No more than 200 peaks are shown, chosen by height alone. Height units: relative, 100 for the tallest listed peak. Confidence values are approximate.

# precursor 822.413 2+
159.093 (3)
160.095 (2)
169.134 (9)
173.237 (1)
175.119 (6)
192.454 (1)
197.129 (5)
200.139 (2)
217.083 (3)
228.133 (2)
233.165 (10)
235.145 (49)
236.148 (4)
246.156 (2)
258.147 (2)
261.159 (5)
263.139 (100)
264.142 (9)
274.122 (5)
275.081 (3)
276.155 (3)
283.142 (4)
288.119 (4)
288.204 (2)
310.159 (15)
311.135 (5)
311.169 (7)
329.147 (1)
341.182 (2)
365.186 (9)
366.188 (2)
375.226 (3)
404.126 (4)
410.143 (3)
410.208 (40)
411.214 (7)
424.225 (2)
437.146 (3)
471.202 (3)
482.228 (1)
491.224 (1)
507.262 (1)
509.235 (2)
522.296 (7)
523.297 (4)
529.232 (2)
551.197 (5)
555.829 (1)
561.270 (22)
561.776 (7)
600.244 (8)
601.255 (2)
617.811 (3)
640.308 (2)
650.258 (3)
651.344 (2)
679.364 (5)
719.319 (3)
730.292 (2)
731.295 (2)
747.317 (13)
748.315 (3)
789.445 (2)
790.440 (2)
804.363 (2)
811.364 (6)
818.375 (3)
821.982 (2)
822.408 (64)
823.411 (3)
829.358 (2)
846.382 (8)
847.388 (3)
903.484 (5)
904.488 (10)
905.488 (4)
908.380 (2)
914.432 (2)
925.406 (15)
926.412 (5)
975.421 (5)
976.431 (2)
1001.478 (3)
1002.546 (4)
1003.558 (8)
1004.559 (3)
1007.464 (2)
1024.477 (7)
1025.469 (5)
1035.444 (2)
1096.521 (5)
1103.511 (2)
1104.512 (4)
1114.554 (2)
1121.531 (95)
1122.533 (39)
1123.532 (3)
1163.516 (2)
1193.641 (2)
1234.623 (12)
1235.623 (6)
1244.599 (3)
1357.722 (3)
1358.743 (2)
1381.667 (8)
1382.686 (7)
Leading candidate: VYFLPVNC(+57.02)EFVEK (0.99)
Formula: C78H114N16O21S
Calculated monoisotopic mass: 1642.8065 Da
Matched intensity: 74%
Bond coverage: 10 of 12
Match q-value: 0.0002
Matched peaks: 276.155 -> y2, 375.226 -> y3, 522.296 -> y4, 651.344 -> y5, 811.364 -> y6, 925.406 -> y7, 1024.477 -> y8, 1121.531 -> y9, 561.270 -> y9^2+, 1234.623 -> y10, 617.811 -> y10^2+, 1381.667 -> y11, 263.139 -> b2, 410.208 -> b3, 258.147 -> y2-H2O, 908.380 -> y7-NH3, 1007.464 -> y8-NH3, 1103.511 -> y9-H2O, 1104.512 -> b9-H2O, 235.145 -> a2, 822.408 -> precursor^2+, 169.134 -> int PV-CO, 197.129 -> int PV, 233.165 -> int FL-CO, 261.159 -> int FL, 275.081 -> int NC(+57.02), 311.169 -> int PVN, 404.126 -> int NC(+57.02)E, 424.225 -> int YFL, 437.146 -> int C(+57.02)EF, 471.202 -> int PVNC(+57.02), 600.244 -> int PVNC(+57.02)E, 747.317 -> int PVNC(+57.02)EF, 236.148 -> a2 isotope, 264.142 -> b2 isotope, 411.214 -> b3 isotope, 523.297 -> y4 isotope, 561.776 -> y9^2+ isotope, 748.315 -> int PVNC(+57.02)EF isotope, 926.412 -> y7 isotope, 1122.533 -> y9 isotope, 1123.532 -> y9 2nd isotope, 1235.623 -> y10 isotope

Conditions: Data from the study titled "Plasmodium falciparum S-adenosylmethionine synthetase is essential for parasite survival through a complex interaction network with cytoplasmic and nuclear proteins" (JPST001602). The proteins were cleaved with trypsin. The spectra were recorded with HCD fragmentation.